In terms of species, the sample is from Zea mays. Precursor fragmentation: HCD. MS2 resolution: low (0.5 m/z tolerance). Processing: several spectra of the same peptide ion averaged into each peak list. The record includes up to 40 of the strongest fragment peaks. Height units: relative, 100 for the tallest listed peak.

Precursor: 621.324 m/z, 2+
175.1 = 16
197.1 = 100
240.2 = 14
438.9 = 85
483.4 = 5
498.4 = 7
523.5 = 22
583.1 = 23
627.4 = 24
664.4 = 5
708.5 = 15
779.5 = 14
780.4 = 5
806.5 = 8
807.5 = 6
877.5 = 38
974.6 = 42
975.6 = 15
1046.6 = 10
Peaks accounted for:
175.1: y1
664.4: y5
806.5: y7
877.5: y8
974.6: y9
523.5: y10^2
197.1: b2
708.5: y7-98
779.5: y8-98
438.9: y9-98^2
1046.6: y11-98
240.2: a3
780.4: y8-98 iso1
975.6: y9 iso1
Top hit: PVAPAAAS[+79.9663]PKPR
Certainty: confident
Modified residues: phosphorylation on S8
Residues the ladder does not order: P1-V2, S8-P11